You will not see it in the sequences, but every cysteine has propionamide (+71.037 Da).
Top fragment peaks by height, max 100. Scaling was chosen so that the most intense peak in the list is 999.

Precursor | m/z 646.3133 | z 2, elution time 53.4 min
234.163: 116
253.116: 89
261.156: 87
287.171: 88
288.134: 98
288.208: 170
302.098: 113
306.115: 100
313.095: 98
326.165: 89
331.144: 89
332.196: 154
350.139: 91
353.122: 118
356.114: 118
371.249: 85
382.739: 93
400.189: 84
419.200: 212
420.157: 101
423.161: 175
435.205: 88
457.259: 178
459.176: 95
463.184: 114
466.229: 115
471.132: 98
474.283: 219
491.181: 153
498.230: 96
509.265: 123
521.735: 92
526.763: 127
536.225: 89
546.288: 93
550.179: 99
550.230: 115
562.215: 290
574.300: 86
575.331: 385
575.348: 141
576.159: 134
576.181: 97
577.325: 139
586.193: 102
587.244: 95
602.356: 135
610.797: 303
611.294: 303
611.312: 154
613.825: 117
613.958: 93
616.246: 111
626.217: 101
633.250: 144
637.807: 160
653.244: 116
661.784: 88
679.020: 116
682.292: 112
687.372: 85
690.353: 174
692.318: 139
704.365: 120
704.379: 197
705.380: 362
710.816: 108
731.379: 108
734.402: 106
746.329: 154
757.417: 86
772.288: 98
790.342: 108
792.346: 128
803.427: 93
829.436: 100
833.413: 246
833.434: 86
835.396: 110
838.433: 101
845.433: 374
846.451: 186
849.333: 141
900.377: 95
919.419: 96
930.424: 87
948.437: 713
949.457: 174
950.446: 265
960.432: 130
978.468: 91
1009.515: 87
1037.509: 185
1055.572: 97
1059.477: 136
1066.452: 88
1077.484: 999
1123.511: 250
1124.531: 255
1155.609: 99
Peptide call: APDYDALDVANK, 85%; other, 15%
Molecular formula: C56H86N14O21
Calculated monoisotopic mass: 1290.6092 Da
Precursor error: +2.2 ppm
Share of listed intensity explained: 16%
Cleavages seen: 8 of 11
Taxon: Homo sapiens
Neutral mass: 1290.612 Da
Fragment ions: 845.43 is y8, 610.80 is y11^2, 611.29 is y11^2 M+1, 562.22 is b5, 1123.51 is y10, 637.81 is p-NH3^2, 332.20 is y3, 746.33 is b7, 633.25 is b6, 960.43 is b9, 546.29 is y5, 261.16 is y2

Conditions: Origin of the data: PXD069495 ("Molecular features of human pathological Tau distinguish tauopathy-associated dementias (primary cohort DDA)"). Species of origin: Homo sapiens. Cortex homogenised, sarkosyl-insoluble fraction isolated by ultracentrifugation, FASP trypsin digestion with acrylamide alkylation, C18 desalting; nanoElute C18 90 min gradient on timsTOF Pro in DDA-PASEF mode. Sample conditions: material: cerebral cortex; clinical group: Alzheimer disease; extract: sarkosyl-insoluble fraction. The protein sample was treated with trypsin for digestion. Acquisition was done on timsTOF Pro.